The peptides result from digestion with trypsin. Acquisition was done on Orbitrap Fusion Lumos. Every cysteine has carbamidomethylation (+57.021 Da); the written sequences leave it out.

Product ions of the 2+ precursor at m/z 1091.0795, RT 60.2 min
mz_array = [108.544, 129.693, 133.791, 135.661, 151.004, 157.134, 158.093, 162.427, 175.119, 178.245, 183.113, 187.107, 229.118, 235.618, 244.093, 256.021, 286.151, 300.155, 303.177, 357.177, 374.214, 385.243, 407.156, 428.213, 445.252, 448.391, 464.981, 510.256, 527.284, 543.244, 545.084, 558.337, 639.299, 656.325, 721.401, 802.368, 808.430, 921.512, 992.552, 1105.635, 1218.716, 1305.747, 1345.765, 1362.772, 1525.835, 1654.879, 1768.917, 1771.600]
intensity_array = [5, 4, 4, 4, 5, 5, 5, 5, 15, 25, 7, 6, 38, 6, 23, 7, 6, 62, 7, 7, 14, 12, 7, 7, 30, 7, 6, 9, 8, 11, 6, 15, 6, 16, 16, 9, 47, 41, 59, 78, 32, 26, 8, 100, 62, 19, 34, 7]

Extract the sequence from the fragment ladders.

The precursor ion at m/z 1091.0795 carries charge 2+, so its neutral mass is 2180.144 Da.

Here is the y series, read from the C-terminus and starting from water plus a proton (19.018):
y1 175.119: +156.101 = R
y2 303.177: +128.058 = Q
y3 374.214: +71.037 = A
y4 445.252: +71.038 = A
y5 558.337: +113.085 = L/I
y6 721.401: +163.064 = Y
y7 808.430: +87.029 = S
y8 921.512: +113.082 = L/I
y9 992.552: +71.040 = A
y10 1105.635: +113.083 = L/I
y11 1218.716: +113.081 = L/I
y12 1305.747: +87.031 = S
y13 1362.772: +57.025 = G
y14 1525.835: +163.063 = Y
y15 1654.879: +129.044 = E
y16 1768.917: +114.038 = N
Between the last y ion and the whole peptide (MH+): 412.23 = residues left unassigned

Reading from the N-terminal end, the b series starts at a proton (1.007):
b2 229.118: +228.111 = a gap (could be D + L/I, or E + V, or M + P, in either order)
b3 300.155: +71.037 = A
b5 527.284: +227.129 = a gap (could be A + R, or L/I + N, or Q + V, in either order)
b6 656.325: +129.041 = E

Joining the ladders at b 300.155 and y 1768.917: 113.09 = L/I

What the steps support is (228.111 Da)ALNEYGSLLALSYLAAQR; they leave the rest open. Leu and Ile weigh the same, so both are written L.

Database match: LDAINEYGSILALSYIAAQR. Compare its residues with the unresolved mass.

228.111 Da is LD, whose residues add up to 228.111.
Peptide mass: 2180.148 Da (calculated).

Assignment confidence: very high, 99%
Labelled peaks:
* 175.119 = y1
* 303.177 = y2
* 374.214 = y3
* 445.252 = y4
* 558.337 = y5
* 721.401 = y6
* 808.430 = y7
* 921.512 = y8
* 992.552 = y9
* 1105.635 = y10
* 1218.716 = y11
* 1305.747 = y12
* 1362.772 = y13
* 1525.835 = y14
* 1654.879 = y15
* 1768.917 = y16
* 229.118 = b2
* 300.155 = b3
* 527.284 = b5
* 656.325 = b6
* 158.093 = y1-NH3
* 286.151 = y2-NH3
* 510.256 = b5-NH3
* 639.299 = b6-NH3
* 802.368 = b7-NH3
* 244.093 = internal NE
* 357.177 = internal INE
* 385.243 = internal SILA
* 407.156 = internal NEY
* 428.213 = internal AINE